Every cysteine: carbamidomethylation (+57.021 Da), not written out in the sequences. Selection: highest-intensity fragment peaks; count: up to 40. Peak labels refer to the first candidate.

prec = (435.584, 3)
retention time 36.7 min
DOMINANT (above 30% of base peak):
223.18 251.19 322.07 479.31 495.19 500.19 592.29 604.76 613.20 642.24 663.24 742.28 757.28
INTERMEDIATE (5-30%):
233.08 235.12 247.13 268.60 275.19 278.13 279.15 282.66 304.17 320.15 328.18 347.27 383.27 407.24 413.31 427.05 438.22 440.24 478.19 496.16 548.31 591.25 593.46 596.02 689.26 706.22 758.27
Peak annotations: y2 +KK = 275.19, y3 +Y = 438.22, y4 +G = 495.19, y5 +F = 642.24, y6 +D = 757.28, b2 +HI = 251.19, b3 +A = 322.07, b5 +LI = 548.31, b6 +D = 663.24, y4-NH3 = 478.19, b2-H2O = 233.08, b3-H2O = 304.17, a2 = 223.18, y4+i = 496.16, y6+i = 758.27
Proposed peptide: HIALIDFGYKK - 0.99
Modified residues: none
Elemental formula: C63H97N15O15
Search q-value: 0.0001
Observed mass: 1303.730 Da
Order not fixed by the main ion series: H1-I2

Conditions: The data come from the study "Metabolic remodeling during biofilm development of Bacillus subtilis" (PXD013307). Origin (species): Bacillus subtilis subsp. subtilis NCIB 3610 = ATCC 6051 = DSM 10. enzyme=trypsin. The fragmentation method was HCD. Low-resolution MS/MS; allow 0.5 m/z on fragment masses.